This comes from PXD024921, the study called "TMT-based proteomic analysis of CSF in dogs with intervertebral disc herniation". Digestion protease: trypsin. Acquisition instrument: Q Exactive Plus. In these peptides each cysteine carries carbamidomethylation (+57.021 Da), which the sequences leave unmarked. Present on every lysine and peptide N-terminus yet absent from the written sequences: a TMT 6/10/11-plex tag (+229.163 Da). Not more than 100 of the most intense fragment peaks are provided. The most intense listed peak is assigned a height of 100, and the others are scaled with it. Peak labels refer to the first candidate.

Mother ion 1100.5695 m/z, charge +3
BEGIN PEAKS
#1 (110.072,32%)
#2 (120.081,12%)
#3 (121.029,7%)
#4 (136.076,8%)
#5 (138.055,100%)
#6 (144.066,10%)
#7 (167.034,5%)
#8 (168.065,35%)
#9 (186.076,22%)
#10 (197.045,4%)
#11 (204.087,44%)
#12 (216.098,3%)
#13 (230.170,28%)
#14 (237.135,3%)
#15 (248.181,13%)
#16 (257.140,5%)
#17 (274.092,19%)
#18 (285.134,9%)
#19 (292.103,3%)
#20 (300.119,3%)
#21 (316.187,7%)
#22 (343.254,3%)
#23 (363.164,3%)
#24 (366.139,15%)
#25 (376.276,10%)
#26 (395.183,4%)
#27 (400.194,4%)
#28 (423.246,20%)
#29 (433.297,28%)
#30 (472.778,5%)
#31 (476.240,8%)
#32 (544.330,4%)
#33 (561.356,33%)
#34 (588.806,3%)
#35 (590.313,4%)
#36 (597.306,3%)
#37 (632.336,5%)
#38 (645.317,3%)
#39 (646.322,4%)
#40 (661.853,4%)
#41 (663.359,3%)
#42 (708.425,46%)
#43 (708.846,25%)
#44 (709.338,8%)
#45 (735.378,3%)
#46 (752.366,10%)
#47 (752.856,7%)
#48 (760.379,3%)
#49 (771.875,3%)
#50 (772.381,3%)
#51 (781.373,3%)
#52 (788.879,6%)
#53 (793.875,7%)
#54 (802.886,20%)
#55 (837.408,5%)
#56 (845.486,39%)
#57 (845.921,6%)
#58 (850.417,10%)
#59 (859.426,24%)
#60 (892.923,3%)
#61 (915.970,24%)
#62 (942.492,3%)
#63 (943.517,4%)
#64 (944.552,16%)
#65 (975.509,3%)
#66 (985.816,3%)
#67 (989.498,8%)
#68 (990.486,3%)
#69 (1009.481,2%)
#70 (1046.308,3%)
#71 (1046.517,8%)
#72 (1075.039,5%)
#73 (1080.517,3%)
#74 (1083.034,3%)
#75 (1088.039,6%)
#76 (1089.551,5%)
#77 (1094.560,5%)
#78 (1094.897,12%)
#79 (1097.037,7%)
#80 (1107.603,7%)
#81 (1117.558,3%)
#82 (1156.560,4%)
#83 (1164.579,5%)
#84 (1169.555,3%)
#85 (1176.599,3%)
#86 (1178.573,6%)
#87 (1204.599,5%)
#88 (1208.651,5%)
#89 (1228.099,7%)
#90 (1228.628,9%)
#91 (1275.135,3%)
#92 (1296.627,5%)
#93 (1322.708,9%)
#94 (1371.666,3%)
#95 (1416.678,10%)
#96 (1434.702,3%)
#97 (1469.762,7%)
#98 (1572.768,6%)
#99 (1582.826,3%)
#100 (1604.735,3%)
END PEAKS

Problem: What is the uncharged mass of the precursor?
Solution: 3298.687 Da = 3 × (m/z − 1.00728).

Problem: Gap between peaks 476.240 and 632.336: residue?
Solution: Measured gap 156.096 versus residue mass 156.101: a match to arginine (R).

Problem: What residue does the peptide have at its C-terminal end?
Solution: Lysine, symbol K.

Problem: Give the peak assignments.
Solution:
110.072 immonium H
120.081 immonium F
136.076 immonium Y
216.098 int(NT)
230.170 tag ion
237.135 int(VH)
257.140 int(HF-CO)
285.134 int(HF)
300.119 int(SPD)
363.164 int(FNT)
376.276 y1
400.194 int(YVH)
423.246 y5²⁺
433.297 y2
472.778 y6²⁺
476.240 b2
544.330 y3-NH3
561.356 y3
632.336 b3
661.853 y9²⁺
708.425 y4
708.846 b11²⁺
735.378 y10²⁺
752.366 b12²⁺
793.875 b13-H2O²⁺
802.886 b13²⁺
845.486 y5
850.417 b14-H2O²⁺
859.426 b14²⁺
915.970 b15²⁺
944.552 y6
989.498 b16²⁺
1046.517 b17²⁺
1088.039 b18-H2O²⁺
1094.560 precursor-H2O³⁺
1094.897 precursor-NH3³⁺
1097.037 b18²⁺
1107.603 y7
1117.558 b8
1169.555 b19-H2O²⁺
1176.599 a9
1178.573 b19²⁺
1204.599 b9
1208.651 y8
1228.099 b20²⁺
1296.627 b21²⁺
1322.708 y9
1416.678 b11
1469.762 y10
1604.735 b13

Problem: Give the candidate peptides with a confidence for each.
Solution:
  MDRPMSGISPDSTLLFNTYVHFQGK, 99%

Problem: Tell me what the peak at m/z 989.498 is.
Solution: The ion observed at m/z 989.498 is b16²⁺. It represents the first 16 residues (MDRPMSGISPDSTLLF), charge 2+.

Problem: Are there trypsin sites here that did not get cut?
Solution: Zero missed sites.